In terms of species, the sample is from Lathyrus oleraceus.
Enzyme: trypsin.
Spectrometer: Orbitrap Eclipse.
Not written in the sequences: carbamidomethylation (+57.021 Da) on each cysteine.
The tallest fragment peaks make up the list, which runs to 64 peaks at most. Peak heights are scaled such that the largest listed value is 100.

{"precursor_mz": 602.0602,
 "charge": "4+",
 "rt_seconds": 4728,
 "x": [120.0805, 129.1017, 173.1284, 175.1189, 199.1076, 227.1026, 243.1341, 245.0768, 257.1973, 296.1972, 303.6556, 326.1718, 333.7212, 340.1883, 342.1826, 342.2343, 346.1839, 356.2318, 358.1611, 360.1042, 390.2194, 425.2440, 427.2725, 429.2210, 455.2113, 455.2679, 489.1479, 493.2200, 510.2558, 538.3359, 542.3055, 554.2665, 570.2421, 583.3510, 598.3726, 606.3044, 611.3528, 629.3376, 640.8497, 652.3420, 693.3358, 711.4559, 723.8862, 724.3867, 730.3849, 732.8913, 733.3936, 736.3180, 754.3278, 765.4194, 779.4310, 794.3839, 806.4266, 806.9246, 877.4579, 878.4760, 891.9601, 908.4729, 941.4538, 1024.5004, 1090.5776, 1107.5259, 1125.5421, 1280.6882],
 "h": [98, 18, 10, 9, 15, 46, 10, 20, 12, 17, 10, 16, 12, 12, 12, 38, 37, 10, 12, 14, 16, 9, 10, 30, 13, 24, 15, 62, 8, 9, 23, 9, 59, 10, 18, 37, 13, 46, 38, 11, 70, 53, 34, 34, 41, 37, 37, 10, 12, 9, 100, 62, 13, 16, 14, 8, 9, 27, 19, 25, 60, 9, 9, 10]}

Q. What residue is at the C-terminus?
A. That is arginine (R).

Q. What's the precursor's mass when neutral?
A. 2404.212 Da, from (m/z − 1.00728) × 4.

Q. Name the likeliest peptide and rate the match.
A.
#1 KKPPFIPEIDDPSFTSLM[Oxidation]GNR: confident

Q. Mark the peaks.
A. {"y_1": 175.1189, "y_3": 346.1839, "y_4": 493.2200, "y_5": 606.3044, "y_5^2": 303.6556, "y_6": 693.3358, "y_7": 794.3839, "y_8": 941.4538, "y_10": 1125.5421, "b_2": 257.1973, "b_2^2": 129.1017, "b_5": 598.3726, "b_6": 711.4559, "b_6^2": 356.2318, "b_11": 1280.6882, "b_11^2": 640.8497, "b_13^2": 732.8913, "b_14^2": 806.4266, "y_4-64": 429.2210, "y_5-64": 542.3055, "y_6-64": 629.3376, "y_7-64": 730.3849, "y_8-64": 877.4579, "y_10-18": 1107.5259, "y_10-18^2": 554.2665, "b_13-18^2": 723.8862, "b_16-17^2": 891.9601, "int(PE-28)": 199.1076, "int(PE)": 227.1026, "int(EI)": 243.1341, "int(IPE)": 340.1883, "int(PPF)": 342.1826, "int(EID)": 358.1611, "int(PEID)": 455.2113, "int(PPFI)": 455.2679, "int(PEIDD)": 570.2421, "imm. F": 120.0805, "b_13-18^2 iso1": 724.3867, "b_13^2 iso1": 733.3936, "b_14^2 iso1": 806.9246}

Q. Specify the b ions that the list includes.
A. b2, b5, b6, b11, b13 and b14.

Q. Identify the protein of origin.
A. Rieske domain-containing protein (KIW84_071846, A0A9D4VJC8, Pisum sativum), residues 215 to 235.

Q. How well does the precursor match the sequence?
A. The error is +0.8 ppm, given a calculated m/z of 602.0597.